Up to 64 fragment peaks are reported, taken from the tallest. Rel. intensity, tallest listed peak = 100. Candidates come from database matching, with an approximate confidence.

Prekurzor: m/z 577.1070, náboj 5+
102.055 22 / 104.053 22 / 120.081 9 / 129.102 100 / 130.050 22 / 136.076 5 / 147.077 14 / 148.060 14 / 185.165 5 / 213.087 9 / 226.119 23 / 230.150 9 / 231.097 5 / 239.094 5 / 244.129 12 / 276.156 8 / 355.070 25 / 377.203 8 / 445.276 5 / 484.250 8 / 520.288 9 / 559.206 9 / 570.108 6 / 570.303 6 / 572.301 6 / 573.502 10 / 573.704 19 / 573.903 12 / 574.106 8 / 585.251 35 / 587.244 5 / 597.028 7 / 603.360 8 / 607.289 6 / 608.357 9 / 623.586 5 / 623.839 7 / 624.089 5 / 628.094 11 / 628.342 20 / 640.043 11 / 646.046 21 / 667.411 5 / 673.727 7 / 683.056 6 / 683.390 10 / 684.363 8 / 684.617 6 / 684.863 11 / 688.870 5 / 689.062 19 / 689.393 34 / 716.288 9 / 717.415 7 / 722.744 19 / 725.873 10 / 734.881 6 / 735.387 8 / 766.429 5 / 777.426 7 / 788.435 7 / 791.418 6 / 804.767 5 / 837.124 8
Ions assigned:
* 148.060 = y1 +E
* 276.156 = y2 +K
* 377.203 = y3 +T
* 607.289 = y5 +TE
* 735.387 = y6 +K
* 603.360 = y10^2
* 667.411 = y11^2 +K
* 445.276 = y11^3
* 608.357 = y15^3
* 646.046 = y16^3 +I
* 689.062 = y17^3 +E
* 722.744 = y18^3 +T
* 766.429 = y19^3 +M
* 804.767 = y20^3 +D
* 837.124 = y21^3 +P
* 130.050 = b1 +[+42.0106]-S
* 585.251 = b5
* 716.288 = b6 +M
* 102.055 = a1
* 573.502 = p-H2O^5
* 573.704 = p-NH3^5
* 104.053 = immonium M
* 120.081 = immonium F
* 573.903 = p-NH3^5 13C
* 574.106 = p-NH3^5 13C2
* 689.393 = y17^3 13C
Top hit: [+42.0106]-SDKPDMTEIARFDKTKLKKTETKE
Reliability: 99%
Modifications: acetylation on the N-terminus
Explained intensity: 45%
Cleavages seen: 15 of 23
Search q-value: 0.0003
From protein: Thymosin beta (A0A8T9JBE4)
Order not shown by the fragments: D2-K3, A10-D13, T15-K18, T20-E21

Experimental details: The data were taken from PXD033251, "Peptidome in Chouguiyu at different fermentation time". Species: Siniperca chuatsi. The sample: material: fermented fish (Chouguiyu); treatment: spontaneous fermentation; time: 8 days fermentation; extract: peptide extract (0.01 M HCl, ethanol deproteinised). The experiment did not involve protease digestion of the sample. Tandem mass spectra were obtained on Q Exactive HF by means of HCD fragmentation.